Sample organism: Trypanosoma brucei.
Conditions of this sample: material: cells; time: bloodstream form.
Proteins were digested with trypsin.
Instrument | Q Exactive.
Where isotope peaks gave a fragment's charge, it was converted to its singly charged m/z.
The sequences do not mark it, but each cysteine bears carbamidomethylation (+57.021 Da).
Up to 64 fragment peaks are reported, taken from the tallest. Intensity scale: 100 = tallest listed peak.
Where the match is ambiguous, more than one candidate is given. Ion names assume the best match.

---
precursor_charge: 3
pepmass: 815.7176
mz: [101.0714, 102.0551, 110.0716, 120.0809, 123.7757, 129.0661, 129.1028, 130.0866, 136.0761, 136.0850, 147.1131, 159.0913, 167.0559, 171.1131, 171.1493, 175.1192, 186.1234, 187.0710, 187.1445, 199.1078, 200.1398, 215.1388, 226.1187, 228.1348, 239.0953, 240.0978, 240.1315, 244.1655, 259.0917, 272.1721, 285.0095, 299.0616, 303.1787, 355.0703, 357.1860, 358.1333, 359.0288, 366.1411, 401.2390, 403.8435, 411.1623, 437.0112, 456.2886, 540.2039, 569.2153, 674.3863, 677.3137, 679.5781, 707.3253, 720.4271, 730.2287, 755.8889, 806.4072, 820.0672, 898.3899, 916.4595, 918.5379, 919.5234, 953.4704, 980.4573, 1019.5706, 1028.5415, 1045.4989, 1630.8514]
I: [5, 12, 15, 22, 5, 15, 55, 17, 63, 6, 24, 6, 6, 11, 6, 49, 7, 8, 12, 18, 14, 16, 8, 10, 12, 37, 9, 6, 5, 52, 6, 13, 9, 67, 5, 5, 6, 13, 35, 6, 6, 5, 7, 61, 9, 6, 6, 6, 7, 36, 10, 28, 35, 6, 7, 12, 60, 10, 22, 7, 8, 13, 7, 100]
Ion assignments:
  101.0714 Imm-Q
  102.0551 Imm-E
  129.1028 y1-H2O
  130.0866 y1-NH3
  136.0761 Imm-Y
  147.1131 y1
  187.1445 y3++
  240.0978 b2
  358.1333 int. GNEG
  411.1623 b4
  540.2039 b5
  720.4271 y6
  916.4595 y17-NH3++
  918.5379 y8
  953.4704 y18++
  1019.5706 y9
Interpretation: [-17.0265]-QQGNEGPSSDGKEETPTPSYILK
Estimated confidence: probable, 90%
Close rivals: none in contention
Chemical formula: C104H161N27O41 | Calculated monoisotopic mass: 2444.1343 Da | Share of listed intensity explained: 37% | Protein match: Cell division control protein, putative (Tb03.48K5.160, Q582R8)